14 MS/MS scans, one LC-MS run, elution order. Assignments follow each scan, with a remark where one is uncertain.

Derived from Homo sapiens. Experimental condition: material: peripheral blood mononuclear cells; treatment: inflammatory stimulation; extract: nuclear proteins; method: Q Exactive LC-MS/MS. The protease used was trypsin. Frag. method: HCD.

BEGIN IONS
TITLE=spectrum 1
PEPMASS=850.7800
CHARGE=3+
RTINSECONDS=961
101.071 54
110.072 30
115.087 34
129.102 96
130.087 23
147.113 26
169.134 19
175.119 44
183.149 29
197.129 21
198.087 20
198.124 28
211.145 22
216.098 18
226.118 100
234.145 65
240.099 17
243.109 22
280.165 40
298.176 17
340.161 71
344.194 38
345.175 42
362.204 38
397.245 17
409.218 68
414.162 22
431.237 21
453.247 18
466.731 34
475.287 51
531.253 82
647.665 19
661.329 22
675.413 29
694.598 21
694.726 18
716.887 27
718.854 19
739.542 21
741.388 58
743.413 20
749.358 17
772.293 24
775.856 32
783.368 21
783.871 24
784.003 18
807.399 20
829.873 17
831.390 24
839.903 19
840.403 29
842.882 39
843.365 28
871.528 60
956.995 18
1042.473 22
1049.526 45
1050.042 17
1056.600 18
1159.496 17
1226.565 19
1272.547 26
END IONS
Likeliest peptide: IPQNPSPHTHQQQNAPVTVIQSK as its M+1 isotope
Probability correct: 90%
Peak assignments:
y1 147.113
y2 234.145
y3 362.204
y4 475.287
y6 675.413
y8 871.528
y10 1056.600
y17 2+ 956.995
b2 211.145
b4 453.247
b15 2+ 839.903
y1-H2O 129.102
y1-NH3 130.087
y3-H2O 344.194
y3-NH3 345.175
b15-NH3 2+ 831.390
a2 183.149
int(PVT-H2O) 280.165
int(PVT) 298.176
int(PQN) 340.161
int(PVTV) 397.245
immonium Q 101.071
immonium H 110.072
b15 2+ isotope 840.403

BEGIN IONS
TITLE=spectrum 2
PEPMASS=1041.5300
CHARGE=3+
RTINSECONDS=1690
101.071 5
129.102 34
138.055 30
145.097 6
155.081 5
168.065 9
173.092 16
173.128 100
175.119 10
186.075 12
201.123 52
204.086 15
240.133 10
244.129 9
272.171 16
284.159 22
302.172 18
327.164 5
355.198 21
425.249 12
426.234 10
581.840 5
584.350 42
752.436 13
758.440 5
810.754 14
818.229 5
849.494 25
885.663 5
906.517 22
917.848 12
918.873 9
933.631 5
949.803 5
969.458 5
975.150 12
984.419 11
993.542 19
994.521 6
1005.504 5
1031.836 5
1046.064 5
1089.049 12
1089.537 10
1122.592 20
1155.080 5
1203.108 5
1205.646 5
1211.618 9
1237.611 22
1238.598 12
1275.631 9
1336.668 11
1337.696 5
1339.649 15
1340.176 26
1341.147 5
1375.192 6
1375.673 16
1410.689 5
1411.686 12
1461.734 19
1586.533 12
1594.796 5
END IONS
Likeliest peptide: TVTAAGAENIQQKTDEKVDESGPPAPSKPR as its M+1 isotope
Probability correct: 75%
Other possibilities: TVTAAGAEN[Deamidated]IQQKTDEKVDESGPPAPSKPR (prob. 5%)
Peak assignments, taking the likeliest candidate:
y1 175.119
y2 272.171
y5 584.350
y7 752.436
y8 849.494
y8 2+ 425.249
y9 906.517
y10 993.542
y11 1122.592
y12 1237.611
y13 1336.668
y23 2+ 1275.631
y25 2+ 1339.649
y26 2+ 1375.192
y27 2+ 1410.689
b2 201.123
b3 302.172
y20-NH3 2+ 1089.049
b3-H2O 284.159
b4-H2O 355.198
b5-H2O 426.234
a2 173.128
int(TA-CO) 145.097
int(GP) 155.081
int(TA) 173.092
int(TAA) 244.129
immonium Q 101.071

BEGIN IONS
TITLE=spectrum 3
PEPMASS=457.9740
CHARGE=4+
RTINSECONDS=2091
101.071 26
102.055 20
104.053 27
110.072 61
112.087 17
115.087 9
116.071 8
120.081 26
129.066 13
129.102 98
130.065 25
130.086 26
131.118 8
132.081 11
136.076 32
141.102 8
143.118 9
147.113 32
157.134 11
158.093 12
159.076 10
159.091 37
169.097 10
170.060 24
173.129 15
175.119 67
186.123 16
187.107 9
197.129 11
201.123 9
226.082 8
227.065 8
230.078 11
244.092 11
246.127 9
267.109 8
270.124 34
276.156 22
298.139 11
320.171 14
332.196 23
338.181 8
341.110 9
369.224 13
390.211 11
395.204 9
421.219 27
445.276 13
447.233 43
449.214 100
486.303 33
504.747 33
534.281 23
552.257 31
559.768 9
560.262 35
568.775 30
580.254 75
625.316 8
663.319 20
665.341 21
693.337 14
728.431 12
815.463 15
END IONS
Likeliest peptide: RYEMLQDNVEGYRR
Probability correct: 99%
Peak assignments:
y1 175.119
y4 2+ 276.156
y6 2+ 390.211
y7 2+ 447.233
y8 2+ 504.747
y9 2+ 568.775
y10 2+ 625.316
b2 320.171
b3 449.214
b4 580.254
b5 693.337
b13 3+ 552.257
y1-NH3 158.093
y4-NH3 534.281
y5-NH3 663.319
y9-H2O 2+ 559.768
y9-NH3 2+ 560.262
a3 421.219
a5 665.341
int(DN) 230.078
int(QD) 244.092
immonium Q 101.071
immonium E 102.055
immonium M 104.053
immonium R-NH3 112.087
immonium Y 136.076

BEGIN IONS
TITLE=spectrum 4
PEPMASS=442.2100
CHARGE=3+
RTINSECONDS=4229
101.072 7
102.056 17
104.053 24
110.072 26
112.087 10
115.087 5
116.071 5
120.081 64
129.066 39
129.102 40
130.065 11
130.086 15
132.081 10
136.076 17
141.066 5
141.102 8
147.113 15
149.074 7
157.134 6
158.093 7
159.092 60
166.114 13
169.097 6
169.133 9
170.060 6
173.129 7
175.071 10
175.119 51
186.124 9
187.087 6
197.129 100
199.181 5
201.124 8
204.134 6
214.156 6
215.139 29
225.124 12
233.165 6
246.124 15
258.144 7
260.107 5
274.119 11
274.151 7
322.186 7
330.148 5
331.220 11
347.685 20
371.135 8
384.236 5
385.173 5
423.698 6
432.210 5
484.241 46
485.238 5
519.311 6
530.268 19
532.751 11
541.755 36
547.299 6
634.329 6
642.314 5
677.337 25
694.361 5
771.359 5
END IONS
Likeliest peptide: EIDSWFSERR
Probability correct: 90%
Peak assignments:
y1 175.119
y2 331.220
y2 2+ 166.114
y4 547.299
y4 2+ 274.151
y5 694.361
y5 2+ 347.685
y7 2+ 484.241
y8 2+ 541.755
y1-NH3 158.093
y4-NH3 530.268
y5-NH3 677.337
y6-NH3 2+ 432.210
y8-H2O 2+ 532.751
b2-H2O 225.124
a1 102.056
a2 215.139
int(SW-CO) 246.124
int(SW) 274.119
immonium R-NH3 112.087
immonium F 120.081
immonium W 159.092

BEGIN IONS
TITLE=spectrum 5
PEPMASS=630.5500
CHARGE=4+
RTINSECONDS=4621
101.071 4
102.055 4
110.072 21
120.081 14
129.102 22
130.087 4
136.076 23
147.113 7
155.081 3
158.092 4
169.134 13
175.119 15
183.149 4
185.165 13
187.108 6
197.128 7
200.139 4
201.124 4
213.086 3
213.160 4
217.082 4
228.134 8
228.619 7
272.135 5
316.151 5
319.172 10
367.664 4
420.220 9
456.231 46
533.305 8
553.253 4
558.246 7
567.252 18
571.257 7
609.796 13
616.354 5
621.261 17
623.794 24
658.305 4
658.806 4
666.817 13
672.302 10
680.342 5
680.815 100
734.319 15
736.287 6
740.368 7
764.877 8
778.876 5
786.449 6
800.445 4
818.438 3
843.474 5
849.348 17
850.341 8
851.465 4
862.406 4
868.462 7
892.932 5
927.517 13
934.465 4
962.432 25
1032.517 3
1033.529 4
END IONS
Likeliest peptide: RDSFDDRGPSLNPVLDYDHGSR as its M+1 isotope
Probability correct: 90%
Peak assignments:
y1 175.119
y3 319.172
y4 456.231
y4 2+ 228.619
y5 571.257
y6 734.319
y6 2+ 367.664
y7 849.348
y8 962.432
b2 272.135
b5 621.261
b6 736.287
b10 2+ 567.252
b11 2+ 623.794
b12 2+ 680.815
b14 2+ 778.876
b16 2+ 892.932
y1-NH3 158.092
y5-H2O 553.253
b10-H2O 2+ 558.246
b12-NH3 2+ 672.302
int(GP) 155.081
int(PV-CO) 169.134
int(VL-CO) 185.165
int(PV) 197.128
int(LN-CO) 200.139
int(SL) 201.124
int(VL) 213.160
int(LN) 228.134
immonium H 110.072
immonium F 120.081
immonium Y 136.076

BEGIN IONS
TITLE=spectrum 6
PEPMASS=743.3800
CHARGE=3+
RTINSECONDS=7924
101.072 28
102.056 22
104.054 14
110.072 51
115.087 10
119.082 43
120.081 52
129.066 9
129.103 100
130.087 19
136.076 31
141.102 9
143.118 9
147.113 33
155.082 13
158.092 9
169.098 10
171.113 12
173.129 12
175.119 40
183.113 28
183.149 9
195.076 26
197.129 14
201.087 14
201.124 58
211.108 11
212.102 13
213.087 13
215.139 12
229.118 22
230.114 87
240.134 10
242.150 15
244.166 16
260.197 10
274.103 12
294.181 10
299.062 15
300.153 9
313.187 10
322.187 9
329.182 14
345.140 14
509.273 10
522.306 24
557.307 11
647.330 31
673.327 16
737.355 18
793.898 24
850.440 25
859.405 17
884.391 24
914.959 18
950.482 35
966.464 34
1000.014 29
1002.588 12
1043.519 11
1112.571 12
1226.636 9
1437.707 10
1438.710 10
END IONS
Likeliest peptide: TQVAELLQGC[Carbamidomethyl]LRPDAAVC[Carbamidomethyl]AR
Probability correct: 99%
Peak assignments:
y1 175.119
y6 647.330
y8 859.405
y12 2+ 673.327
y13 2+ 737.355
y14 2+ 793.898
y15 2+ 850.440
y16 2+ 914.959
y17 2+ 950.482
y18 2+ 1000.014
b2 230.114
b3 329.182
y1-NH3 158.092
b2-H2O 212.102
b2-NH3 213.087
int(AAV) 242.150
int(VAE) 300.153
immonium Q 101.072
immonium E 102.056

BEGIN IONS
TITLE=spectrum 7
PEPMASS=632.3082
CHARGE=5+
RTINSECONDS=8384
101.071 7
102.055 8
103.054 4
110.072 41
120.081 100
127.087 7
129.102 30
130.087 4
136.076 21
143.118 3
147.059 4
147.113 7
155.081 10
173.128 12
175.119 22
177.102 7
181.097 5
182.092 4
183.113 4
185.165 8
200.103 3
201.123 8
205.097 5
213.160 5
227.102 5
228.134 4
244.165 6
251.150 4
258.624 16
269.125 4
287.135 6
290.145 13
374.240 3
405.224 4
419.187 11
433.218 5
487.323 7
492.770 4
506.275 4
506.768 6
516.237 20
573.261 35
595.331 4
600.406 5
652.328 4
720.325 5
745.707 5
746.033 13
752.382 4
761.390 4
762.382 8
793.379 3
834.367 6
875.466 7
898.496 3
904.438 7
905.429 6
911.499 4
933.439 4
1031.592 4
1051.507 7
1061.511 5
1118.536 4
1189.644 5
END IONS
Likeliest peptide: QALHSLELHYQAFLRDSQDAGGFGPEDR
Probability correct: 90%
Peak assignments:
y1 175.119
y2 290.145
y3 419.187
y4 516.237
y4 2+ 258.624
y5 573.261
y5 2+ 287.135
y6 720.325
y8 834.367
b2 200.103
b2-H2O 182.092
b4-NH3 433.218
b7-H2O 761.390
b7-NH3 762.382
b8-NH3 875.466
b9-H2O 2+ 506.275
b9-NH3 2+ 506.768
b11-NH3 2+ 652.328
b19-NH3 2+ 1118.536
a1 101.071
int(GP-CO) 127.087
int(GP) 155.081
int(SL-CO) 173.128
int(GF-CO) 177.102
int(SL-H2O) 183.113
int(SL) 201.123
int(GF) 205.097
int(PE) 227.102
int(LH) 251.150
immonium E 102.055
immonium H 110.072
immonium F 120.081
immonium Y 136.076

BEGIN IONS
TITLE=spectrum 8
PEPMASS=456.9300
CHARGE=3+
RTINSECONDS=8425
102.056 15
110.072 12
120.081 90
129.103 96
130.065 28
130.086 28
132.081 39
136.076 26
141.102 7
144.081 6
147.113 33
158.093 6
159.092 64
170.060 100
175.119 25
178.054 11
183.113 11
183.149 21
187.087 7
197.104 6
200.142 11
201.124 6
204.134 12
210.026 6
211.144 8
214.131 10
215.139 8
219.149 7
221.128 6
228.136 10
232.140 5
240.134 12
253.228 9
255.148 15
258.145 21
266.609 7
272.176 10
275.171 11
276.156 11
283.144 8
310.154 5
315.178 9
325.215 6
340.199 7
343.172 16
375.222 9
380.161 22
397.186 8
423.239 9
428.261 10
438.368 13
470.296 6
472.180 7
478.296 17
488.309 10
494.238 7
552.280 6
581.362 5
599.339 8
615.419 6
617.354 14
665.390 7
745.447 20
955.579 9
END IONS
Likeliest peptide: WLNPLKELVEK
Probability correct: 90%
Peak assignments:
y1 147.113
y2 276.156
y3 375.222
y4 488.309
y5 617.354
y6 745.447
y8 955.579
y8 2+ 478.296
y1-H2O 129.103
y1-NH3 130.086
y2-H2O 258.145
y4-H2O 470.296
y5-H2O 599.339
b3-NH3 397.186
b4-NH3 494.238
a2 272.176
immonium E 102.056
immonium W 159.092

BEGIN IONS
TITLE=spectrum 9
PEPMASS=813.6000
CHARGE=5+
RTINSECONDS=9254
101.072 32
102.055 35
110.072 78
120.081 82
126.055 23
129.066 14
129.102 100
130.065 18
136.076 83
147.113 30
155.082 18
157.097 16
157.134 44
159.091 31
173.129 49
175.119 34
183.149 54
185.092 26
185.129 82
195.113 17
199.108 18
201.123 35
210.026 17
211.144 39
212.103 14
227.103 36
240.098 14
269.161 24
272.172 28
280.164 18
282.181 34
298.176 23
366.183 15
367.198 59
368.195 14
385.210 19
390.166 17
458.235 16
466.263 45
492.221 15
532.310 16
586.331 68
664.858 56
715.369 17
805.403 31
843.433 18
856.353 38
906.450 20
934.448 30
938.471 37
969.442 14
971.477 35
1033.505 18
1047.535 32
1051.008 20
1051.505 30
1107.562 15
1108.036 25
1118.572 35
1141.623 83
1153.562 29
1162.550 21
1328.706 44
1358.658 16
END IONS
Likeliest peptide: LALPGHAESYN[Deamidated]PPPEYLLSEEERLAWEQQEPGERK
Probability correct: 35%
Other possibilities: LALPGHAESYNPPPEYLLSEEERLAWEQ[Deamidated]QEPGERK (prob. 30%); LALPGHAESYNPPPEYLLSEEERLAWEQQEPGERK as its M+1 isotope (prob. 25%)
Peak assignments, taking the likeliest candidate:
y1 147.113
y5 586.331
y6 715.369
y7 843.433
y8 971.477
y17 2+ 1051.008
y18 2+ 1107.562
y22 2+ 1358.658
y23 3+ 938.471
b2 185.129
y1-H2O 129.102
y13-NH3 2+ 805.403
y15-NH3 2+ 934.448
a2 157.134
int(ALP) 282.181
int(PEY) 390.166
int(PGHAE) 492.221
immonium Q 101.072
immonium E 102.055
immonium H 110.072
immonium Y 136.076
immonium W 159.091
y17 2+ isotope 1051.505

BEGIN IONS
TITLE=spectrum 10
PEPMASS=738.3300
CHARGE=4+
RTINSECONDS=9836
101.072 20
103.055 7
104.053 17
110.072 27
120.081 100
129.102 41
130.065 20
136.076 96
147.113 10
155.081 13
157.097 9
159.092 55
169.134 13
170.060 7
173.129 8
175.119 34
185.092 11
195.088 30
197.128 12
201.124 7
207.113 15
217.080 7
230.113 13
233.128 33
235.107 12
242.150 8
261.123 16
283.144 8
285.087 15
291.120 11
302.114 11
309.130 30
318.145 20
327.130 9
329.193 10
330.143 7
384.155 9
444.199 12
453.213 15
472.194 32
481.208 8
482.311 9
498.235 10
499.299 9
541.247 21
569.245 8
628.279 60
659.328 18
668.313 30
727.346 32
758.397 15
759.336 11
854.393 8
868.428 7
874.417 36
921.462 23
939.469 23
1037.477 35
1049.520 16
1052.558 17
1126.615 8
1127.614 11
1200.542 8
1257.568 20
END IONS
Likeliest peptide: GHNYPVWDTQFSPYGYYFVSGGHDR as its M+1 isotope
Probability correct: 85%
Peak assignments:
y1 175.119
y5 541.247
y6 628.279
y7 727.346
y8 874.417
y9 1037.477
y10 1200.542
y11 1257.568
y13 2+ 759.336
b2 195.088
b3 309.130
b4 472.194
b5 569.245
b6 668.313
b7 854.393
b3-H2O 291.120
a4 444.199
int(SP-CO) 157.097
int(PV-CO) 169.134
int(SP) 185.092
int(PV) 197.128
int(FS-CO) 207.113
int(DT) 217.080
int(TQ) 230.113
int(YP-CO) 233.128
int(FS) 235.107
int(YP) 261.123
int(WD) 302.114
int(PYG) 318.145
int(YGY) 384.155
int(PYGY) 481.208
int(PVWD) 498.235
immonium Q 101.072
immonium H 110.072
immonium F 120.081
immonium Y 136.076
immonium W 159.092

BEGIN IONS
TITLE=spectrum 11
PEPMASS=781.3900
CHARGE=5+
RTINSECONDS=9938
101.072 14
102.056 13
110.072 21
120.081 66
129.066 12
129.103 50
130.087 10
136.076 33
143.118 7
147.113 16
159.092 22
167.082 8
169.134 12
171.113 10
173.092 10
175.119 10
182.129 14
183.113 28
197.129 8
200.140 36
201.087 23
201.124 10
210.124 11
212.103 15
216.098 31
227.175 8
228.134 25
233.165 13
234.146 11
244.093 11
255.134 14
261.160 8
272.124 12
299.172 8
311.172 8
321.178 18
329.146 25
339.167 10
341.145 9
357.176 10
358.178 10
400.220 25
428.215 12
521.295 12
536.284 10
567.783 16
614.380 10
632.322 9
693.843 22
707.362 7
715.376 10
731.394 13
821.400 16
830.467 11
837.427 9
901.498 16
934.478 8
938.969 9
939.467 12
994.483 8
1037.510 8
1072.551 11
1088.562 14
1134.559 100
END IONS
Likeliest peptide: QVFLATWKDIPNENELQFQIKEC[Carbamidomethyl]HLNADTVSSK
Probability correct: 90%
Peak assignments:
y1 147.113
y2 234.146
y3 321.178
y5 521.295
y7 707.362
y8 821.400
y9 934.478
y16 2+ 938.969
b2 228.134
y1-H2O 129.103
y1-NH3 130.087
y17-NH3 2+ 994.483
b2-H2O 210.124
b3-NH3 358.178
b9-NH3 1072.551
a1 101.072
a2 200.140
int(LNA) 299.172
int(NEL-H2O) 339.167
int(PNE) 341.145
int(NEL) 357.176
immonium E 102.056
immonium H 110.072
immonium F 120.081
immonium W 159.092
y16 2+ isotope 939.467

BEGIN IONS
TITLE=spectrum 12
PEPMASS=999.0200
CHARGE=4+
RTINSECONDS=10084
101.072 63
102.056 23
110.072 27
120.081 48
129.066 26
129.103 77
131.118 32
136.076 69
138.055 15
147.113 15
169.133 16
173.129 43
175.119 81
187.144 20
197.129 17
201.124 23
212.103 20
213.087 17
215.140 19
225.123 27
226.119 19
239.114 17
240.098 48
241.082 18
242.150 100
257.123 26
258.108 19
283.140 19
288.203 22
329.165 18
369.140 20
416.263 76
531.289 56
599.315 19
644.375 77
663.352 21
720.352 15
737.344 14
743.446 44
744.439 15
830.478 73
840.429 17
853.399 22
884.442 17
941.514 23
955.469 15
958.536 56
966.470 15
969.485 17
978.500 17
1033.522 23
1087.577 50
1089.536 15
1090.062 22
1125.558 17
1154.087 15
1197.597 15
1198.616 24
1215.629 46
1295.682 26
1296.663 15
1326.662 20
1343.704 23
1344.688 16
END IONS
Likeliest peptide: LQAEEKAHAFAVQQKEQELQQTLQQEQSVLDQLR as its M+1 isotope
Probability correct: 90%
Peak assignments:
y1 175.119
y2 288.203
y3 416.263
y4 531.289
y5 644.375
y6 743.446
y7 830.478
y8 958.536
y9 1087.577
y10 1215.629
y11 1343.704
b2 242.150
b9 978.500
b10 1125.558
b12 1295.682
b18 2+ 1033.522
b19 2+ 1090.062
b20 2+ 1154.087
y8-NH3 941.514
y10-NH3 1198.616
y10-H2O 2+ 599.315
y11-NH3 1326.662
y11-H2O 2+ 663.352
b2-NH3 225.123
int(TL-CO) 187.144
int(TL-H2O) 197.129
int(TL) 215.140
int(EQ-H2O) 240.098
int(QQ) 257.123
int(EQ) 258.108
immonium Q 101.072
immonium E 102.056
immonium H 110.072
immonium F 120.081

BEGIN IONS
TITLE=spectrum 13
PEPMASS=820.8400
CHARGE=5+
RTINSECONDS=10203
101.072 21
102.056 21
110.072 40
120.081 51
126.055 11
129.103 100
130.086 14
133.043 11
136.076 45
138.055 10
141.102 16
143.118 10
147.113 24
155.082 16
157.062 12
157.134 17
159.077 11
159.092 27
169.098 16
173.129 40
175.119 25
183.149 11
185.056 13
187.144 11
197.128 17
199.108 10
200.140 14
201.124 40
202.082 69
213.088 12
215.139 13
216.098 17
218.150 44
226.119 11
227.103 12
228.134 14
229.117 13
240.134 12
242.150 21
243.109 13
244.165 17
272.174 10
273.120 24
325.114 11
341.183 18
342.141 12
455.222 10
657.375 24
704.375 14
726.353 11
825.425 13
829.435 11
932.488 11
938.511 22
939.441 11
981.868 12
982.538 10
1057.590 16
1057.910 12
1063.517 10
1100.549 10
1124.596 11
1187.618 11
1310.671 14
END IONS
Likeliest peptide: SNASLTNNQNLIQSLKEDLNKVRTEKETIQKDLDAK as its M+1 isotope
Probability correct: 55%
Peak assignments:
y1 147.113
y2 218.150
b2 202.082
b3 273.120
y1-H2O 129.103
y1-NH3 130.086
y2-H2O 200.140
y2-NH3 201.124
y14-NH3 2+ 829.435
b2-NH3 185.056
b4-H2O 342.141
b5-H2O 455.222
immonium Q 101.072
immonium E 102.056

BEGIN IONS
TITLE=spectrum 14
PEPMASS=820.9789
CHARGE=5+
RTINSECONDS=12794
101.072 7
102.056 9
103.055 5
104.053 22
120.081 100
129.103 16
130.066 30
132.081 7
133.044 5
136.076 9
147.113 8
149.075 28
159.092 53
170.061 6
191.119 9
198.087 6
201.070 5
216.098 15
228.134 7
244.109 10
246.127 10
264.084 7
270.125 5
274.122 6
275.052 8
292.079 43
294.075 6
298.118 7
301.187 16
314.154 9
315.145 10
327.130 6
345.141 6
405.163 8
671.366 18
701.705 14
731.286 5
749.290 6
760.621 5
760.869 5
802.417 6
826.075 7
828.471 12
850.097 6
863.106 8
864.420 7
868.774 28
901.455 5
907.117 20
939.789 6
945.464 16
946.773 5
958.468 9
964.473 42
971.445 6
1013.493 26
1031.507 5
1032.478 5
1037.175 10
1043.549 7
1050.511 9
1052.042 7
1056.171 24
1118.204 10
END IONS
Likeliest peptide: MC[Carbamidomethyl]INTEWGAFGDDGSLEDIRTEFDREIDRGSLNPGK
Probability correct: 90%
Peak assignments:
y1 147.113
y3 301.187
y8 828.471
y12 2+ 671.366
y14 2+ 802.417
y18 2+ 1052.042
y18 3+ 701.705
y23 3+ 868.774
y24 3+ 907.117
y25 3+ 945.464
y26 3+ 964.473
y27 3+ 1013.493
y28 3+ 1037.175
y29 3+ 1056.171
y30 3+ 1118.204
b2 292.079
b3 405.163
b6 749.290
y1-H2O 129.103
y18-NH3 2+ 1043.549
b6-H2O 731.286
a2 264.084
int(NT-H2O) 198.087
int(NT) 216.098
int(IN) 228.134
int(WG) 244.109
int(C[Carbamidomethyl]I-CO) 246.127
int(C[Carbamidomethyl]I) 274.122
int(WGA) 315.145
int(NTE-H2O) 327.130
int(NTE) 345.141
immonium E 102.056
immonium M 104.053
immonium F 120.081
immonium C(cam) 133.044
immonium W 159.092